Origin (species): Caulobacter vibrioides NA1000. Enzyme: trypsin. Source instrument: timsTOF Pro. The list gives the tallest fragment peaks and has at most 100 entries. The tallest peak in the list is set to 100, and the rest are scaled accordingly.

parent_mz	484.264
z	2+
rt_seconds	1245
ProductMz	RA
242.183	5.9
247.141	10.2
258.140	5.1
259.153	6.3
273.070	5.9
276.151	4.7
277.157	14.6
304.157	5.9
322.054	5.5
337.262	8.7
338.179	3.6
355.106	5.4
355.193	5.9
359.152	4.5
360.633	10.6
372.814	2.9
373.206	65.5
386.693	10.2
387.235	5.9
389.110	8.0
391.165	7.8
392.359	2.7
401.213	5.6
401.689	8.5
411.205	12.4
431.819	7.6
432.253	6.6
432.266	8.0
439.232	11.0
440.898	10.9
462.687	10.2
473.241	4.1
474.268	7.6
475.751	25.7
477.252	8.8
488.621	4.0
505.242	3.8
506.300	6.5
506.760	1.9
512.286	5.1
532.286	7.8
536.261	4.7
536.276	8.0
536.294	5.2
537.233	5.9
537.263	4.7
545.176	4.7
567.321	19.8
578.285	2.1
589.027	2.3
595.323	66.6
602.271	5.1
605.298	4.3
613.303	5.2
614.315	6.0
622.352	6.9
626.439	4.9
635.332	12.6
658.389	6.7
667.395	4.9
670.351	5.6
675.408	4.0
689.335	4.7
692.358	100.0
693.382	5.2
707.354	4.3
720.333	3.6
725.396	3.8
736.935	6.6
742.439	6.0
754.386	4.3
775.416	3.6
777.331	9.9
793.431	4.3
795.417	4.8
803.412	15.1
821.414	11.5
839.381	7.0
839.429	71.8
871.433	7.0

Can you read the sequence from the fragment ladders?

In neutral form, the 2+ precursor at m/z 484.264 has a mass of 966.513 Da.

Series: y; read from: C-terminus; start: water plus a proton (19.018):
y2 276.151: +257.133 = possibly A + W, or E + K, or R + T (order not shown)
y3 373.206: +97.055 = P
y4 536.276: +163.070 = Y
y5 635.332: +99.056 = V
y6 692.358: +57.026 = G
y7 839.429: +147.071 = F
From the final y ion to the full peptide (MH+): 128.09 = K

b ladder, read from the N-terminal end, beginning with a proton (1.007):
b ion 432.266: +431.259 = residues not identified by this step
b ion 595.323: +163.057 = Y
b ion 821.414: +226.091 = possibly E + P (order not shown)
Subtract the last b ion from the whole peptide (MH+, less water): 128.10 = K

Given the precursor mass, the b ion at 821.414 and the y ion at 276.151 break bonds that are 129.04 apart: E

The peptide comes out as KFGVYPEK, calculated mass 966.517 Da.

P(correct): 99%
Interpreted peaks: y2 = 276.151, b6-NH3++ = 338.179, y3-H2O = 355.193, y3 = 373.206, b7++ = 411.205, b4 = 432.266, precursor-NH3++ = 475.751, y4 = 536.276, b5 = 595.323, y5 = 635.332, y6 = 692.358, b7-H2O = 803.412, b7 = 821.414, y7 = 839.429